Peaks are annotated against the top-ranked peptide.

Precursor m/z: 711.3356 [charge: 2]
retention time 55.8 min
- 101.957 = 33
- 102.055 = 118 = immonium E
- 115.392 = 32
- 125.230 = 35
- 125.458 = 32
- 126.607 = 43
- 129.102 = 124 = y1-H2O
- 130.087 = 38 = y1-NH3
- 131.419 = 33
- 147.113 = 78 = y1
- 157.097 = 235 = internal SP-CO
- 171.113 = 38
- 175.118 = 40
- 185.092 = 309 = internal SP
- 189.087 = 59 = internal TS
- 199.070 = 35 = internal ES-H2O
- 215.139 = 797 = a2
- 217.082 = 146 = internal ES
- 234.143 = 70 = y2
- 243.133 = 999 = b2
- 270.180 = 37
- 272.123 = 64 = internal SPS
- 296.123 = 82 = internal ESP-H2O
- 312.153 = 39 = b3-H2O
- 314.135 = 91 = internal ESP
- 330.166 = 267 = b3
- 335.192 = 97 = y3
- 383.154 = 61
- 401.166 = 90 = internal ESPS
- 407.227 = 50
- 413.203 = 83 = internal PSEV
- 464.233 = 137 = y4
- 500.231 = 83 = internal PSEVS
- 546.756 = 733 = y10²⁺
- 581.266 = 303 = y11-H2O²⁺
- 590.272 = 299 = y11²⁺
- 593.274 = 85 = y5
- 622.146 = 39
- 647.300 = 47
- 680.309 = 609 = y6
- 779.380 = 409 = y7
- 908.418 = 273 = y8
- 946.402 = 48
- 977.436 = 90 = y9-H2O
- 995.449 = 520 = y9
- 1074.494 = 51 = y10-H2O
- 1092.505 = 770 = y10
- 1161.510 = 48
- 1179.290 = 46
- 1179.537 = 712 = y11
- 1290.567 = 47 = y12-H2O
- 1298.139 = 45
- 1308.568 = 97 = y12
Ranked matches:
  LESPSEVSEETSK: 99%
Modifications: none
Formula: C58H96N14O27
Monoisotopic mass: 1420.6569 Da
Precursor mass error: -0.2 ppm
Cleavages seen: 12 of 12
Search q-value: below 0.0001
Order taken from the database: none

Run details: The biological source of the sample is Arabidopsis thaliana. Sample conditions: material: seedlings; time: 8 days growth, 6 h biotin labelling; medium: liquid medium; extract: streptavidin-purified biotinylated proteins, on-bead trypsin digest. Digest: trypsin. MS instrument: Q Exactive Plus.